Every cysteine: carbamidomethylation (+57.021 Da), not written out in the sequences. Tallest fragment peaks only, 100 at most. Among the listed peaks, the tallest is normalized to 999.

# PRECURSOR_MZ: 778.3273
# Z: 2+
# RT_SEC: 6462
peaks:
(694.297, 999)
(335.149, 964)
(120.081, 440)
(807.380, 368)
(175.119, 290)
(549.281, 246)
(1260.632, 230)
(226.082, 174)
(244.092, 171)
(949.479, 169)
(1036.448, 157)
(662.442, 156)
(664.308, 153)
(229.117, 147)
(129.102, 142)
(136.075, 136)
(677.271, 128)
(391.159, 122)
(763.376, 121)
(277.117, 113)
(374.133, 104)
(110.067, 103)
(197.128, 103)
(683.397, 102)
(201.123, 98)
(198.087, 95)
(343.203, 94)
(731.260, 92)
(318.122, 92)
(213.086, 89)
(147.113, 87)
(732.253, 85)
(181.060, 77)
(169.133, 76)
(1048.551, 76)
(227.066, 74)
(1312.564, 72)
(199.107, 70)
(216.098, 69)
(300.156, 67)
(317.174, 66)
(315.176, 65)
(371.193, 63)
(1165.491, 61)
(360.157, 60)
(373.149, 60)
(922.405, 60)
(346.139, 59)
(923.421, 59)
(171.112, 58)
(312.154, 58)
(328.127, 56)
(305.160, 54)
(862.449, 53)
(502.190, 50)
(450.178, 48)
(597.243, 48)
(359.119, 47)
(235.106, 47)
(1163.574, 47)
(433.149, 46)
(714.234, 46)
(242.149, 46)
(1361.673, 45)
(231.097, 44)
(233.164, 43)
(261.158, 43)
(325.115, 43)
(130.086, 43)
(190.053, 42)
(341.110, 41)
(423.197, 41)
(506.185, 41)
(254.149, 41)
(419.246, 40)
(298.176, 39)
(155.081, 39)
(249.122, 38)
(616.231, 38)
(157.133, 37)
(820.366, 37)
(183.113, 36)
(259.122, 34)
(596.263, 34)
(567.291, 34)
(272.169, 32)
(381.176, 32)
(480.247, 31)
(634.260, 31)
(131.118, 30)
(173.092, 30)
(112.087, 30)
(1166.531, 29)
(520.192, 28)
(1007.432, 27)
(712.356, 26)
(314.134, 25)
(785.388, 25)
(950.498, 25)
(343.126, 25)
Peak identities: 175.119 (y1 +R), 335.149 (y2 +C), 450.178 (y3 +D), 597.243 (y4 +F), 694.297 (y5 +P), 807.380 (y6 +I), 922.405 (y7 +D), 1036.448 (y8 +N), 1165.491 (y9 +E), 1312.564 (y10 +F), 244.092 (b2 +QD), 391.159 (b3 +F), 318.122 (y2-NH3), 433.149 (y3-NH3), 677.271 (y5-NH3), 226.082 (b2-H2O), 227.066 (b2-NH3), 373.149 (b3-H2O), 374.133 (b3-NH3), 502.190 (b4-H2O), 616.231 (b5-H2O), 731.260 (b6-H2O), 732.253 (b6-NH3), 216.098 (a2), 201.123 (internal-DI-CO), 229.117 (internal-DI), 249.122 (internal-FE-CO), 277.117 (internal-FE), 341.110 (internal-END-H2O), 359.119 (internal-END), 360.157 (internal-PFD), 506.185 (internal-DFEN), 112.087 (Imm-R-NH3), 120.081 (Imm-F)
First choice: QDFENDIPFDCR
Confidence: near certain, 99%
Monoisotopic mass: 1554.6409 Da | Precursor mass error: -0.6 ppm | Explained intensity: 56% | Bond coverage: 10 of 11 | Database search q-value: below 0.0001 | From protein: Secretory carrier-associated membrane protein (A0A3Q0KL87) | Residues: 126-137 | Species: Schistosoma mansoni | Residues whose order the peaks leave open: Q1-D2

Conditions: The sample under study is from Schistosoma mansoni. The sample: material: male head; time: adult, 45 days after mouse infection; sex: male. Proteolysis was carried out with trypsin.